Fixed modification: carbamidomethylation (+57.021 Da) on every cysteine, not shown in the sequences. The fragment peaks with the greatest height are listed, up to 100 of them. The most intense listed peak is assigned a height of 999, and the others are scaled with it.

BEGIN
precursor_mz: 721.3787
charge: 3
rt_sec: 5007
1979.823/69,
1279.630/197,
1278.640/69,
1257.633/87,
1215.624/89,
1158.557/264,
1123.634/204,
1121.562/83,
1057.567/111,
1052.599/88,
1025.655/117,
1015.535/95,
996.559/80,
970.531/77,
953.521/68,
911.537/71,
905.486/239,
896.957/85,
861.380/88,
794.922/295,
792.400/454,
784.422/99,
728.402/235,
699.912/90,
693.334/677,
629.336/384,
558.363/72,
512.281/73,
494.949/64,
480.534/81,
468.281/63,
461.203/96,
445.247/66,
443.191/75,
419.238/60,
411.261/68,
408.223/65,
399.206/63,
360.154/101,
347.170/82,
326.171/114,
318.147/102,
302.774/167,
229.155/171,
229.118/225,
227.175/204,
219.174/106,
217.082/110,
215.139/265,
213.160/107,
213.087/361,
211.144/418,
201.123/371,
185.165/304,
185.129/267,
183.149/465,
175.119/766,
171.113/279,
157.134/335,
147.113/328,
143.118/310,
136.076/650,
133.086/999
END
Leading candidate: LPDFTPLVSASEIVGAN(+0.98)M(+15.99)KR (high, 90%)
Formula: C95H156N24O31S
Theoretical neutral mass: 2161.1089 Da
Matched intensity: 40%
Backbone bonds with an ion: 11 of 19
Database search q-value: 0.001
Neutral mass: 2161.114 Da
Order not shown by the fragments: L1-P2, F4-T5, P6-L7, S11-E12, G15-K19
Explained peaks:
ion	m/z
y1	175.12
y6	693.33
a2	183.15
y7	792.40
b2	211.14
y6-CH4SO	629.34
y15 2+	794.92
y8	905.49
y7-CH4SO	728.40
y12	1279.63
b3	326.17
y10-CH4SO	1057.57
int(PDF)	360.15
b7	784.42
int(PDFT)	461.20
y12-CH4SO	1215.62
b12	1257.63
y10	1121.56
y6 2+	347.17
b9	970.53
int(TPLV)	411.26
int(PLVSA)	468.28

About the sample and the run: Enzyme used for proteolysis: trypsin. The experiment used Q Exactive as its mass spectrometer.